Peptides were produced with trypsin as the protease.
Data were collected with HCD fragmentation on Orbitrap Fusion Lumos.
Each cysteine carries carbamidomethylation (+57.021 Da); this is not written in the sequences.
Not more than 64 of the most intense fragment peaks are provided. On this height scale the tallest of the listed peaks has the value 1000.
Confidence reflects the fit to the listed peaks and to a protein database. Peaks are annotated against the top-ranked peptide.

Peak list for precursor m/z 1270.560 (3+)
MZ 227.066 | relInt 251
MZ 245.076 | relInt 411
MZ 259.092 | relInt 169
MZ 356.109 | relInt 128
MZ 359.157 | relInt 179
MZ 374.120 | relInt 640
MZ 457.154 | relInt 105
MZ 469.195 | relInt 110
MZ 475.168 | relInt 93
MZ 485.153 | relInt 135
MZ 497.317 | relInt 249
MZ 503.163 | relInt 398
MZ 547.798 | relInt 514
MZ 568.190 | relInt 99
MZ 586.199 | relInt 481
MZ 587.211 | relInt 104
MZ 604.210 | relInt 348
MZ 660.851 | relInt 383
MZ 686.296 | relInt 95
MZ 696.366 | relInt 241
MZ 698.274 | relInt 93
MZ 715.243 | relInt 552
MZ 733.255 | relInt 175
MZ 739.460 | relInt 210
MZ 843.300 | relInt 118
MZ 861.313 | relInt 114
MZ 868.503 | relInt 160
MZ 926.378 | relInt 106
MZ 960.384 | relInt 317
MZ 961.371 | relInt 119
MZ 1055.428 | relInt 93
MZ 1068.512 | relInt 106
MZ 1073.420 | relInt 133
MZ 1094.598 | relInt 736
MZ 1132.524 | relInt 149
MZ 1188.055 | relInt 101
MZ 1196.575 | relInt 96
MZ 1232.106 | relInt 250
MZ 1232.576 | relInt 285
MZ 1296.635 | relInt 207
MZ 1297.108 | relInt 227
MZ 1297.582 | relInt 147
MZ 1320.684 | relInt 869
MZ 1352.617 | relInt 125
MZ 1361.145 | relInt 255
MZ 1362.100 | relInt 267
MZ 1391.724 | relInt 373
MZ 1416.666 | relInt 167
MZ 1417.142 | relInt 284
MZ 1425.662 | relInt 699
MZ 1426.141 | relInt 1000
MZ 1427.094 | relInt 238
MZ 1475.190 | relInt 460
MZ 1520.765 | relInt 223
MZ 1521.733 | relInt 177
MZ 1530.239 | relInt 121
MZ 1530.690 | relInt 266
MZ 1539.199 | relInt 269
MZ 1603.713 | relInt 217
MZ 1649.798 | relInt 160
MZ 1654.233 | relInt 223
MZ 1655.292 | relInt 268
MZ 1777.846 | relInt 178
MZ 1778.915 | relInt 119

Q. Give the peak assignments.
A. 497.317: y4 | 739.460: y5 | 868.503: y6 | 1094.598: y8 | 547.798: y8^2 | 1320.684: y10 | 660.851: y10^2 | 1391.724: y11 | 696.366: y11^2 | 1520.765: y12 | 1649.798: y13 | 1777.846: y14 | 1132.524: y18^2 | 1196.575: y19^2 | 1232.106: y20^2 | 1361.145: y22^2 | 1425.662: y23^2 | 1475.190: y24^2 | 1539.199: y25^2 | 1603.713: y26^2 | 1654.233: y27^2 | 245.076: b2 | 374.120: b3 | 503.163: b4 | 604.210: b5 | 733.255: b6 | 861.313: b7 | 960.384: b8 | 1188.055: y19-NH3^2 | 1352.617: y22-NH3^2 | 1416.666: y23-H2O^2 | 1417.142: y23-NH3^2 | 1530.690: y25-NH3^2 | 227.066: b2-H2O | 356.109: b3-H2O | 485.153: b4-H2O | 586.199: b5-H2O | 715.243: b6-H2O | 843.300: b7-H2O | 475.168: a4 | 259.092: int. EE | 359.157: int. TEQ

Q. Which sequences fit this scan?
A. [Acetyl]-SDEETEQVEEEAQEEEVQEEAPEPEEK[GG]PRPK
Probability correct: 0.99
Not ruled out: n/a

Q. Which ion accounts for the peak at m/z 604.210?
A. The peak at m/z 604.210 belongs to b5, i.e. the first 5 residues (SDEET), charge 1+.

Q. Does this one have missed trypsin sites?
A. No missed cleavages.

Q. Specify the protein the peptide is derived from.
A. Isoform B3e17 of Troponin T, fast skeletal muscle (Tnnt3, Q9QZ47-10), residues 2 to 32.